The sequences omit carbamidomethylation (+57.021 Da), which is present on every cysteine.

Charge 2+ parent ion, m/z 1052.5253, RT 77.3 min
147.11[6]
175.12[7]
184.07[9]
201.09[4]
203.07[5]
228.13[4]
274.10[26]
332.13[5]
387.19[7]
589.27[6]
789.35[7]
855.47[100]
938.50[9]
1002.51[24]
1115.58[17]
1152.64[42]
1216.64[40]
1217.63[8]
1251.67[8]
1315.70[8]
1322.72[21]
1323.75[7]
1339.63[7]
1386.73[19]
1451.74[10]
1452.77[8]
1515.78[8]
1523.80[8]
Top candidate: SDALMAEAVTLM[Oxidation]PGGVSSPVR
Certainty: 0.99
Runners-up: none in contention
Modifications: oxidation on M12 | Elemental formula: C88H150N24O31S2 | Monoisotopic mass: 2103.0340 Da | Precursor mass error: +1.0 ppm | Backbone bonds with an ion: 11 of 20 | Observed mass: 2103.036 Da
Annotated peaks:
  175.12 y1
  855.47 y9
  1002.51 y10
  1115.58 y11
  1216.64 y12
  1315.70 y13
  1386.73 y14
  1515.78 y15
  203.07 b2
  274.10 b3
  387.19 b4
  589.27 b6
  789.35 b8
  938.50 y10-CH4SO
  1152.64 y12-CH4SO
  201.09 internal AE
  332.13 internal MAE

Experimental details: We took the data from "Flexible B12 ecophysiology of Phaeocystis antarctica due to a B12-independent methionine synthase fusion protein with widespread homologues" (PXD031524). The sample analysed here came from Phaeocystis antarctica. The study examines how the Antarctic haptophyte Phaeocystis antarctica responds to a matrix of iron and vitamin B12 conditions, testing whether it requires B12. Cultures were analysed by label-free shotgun proteomics with proteogenomics, which detected a B12-independent methionine synthase fusion protein (MetE-fusion). Proteolysis was carried out with trypsin. The data come from Q Exactive.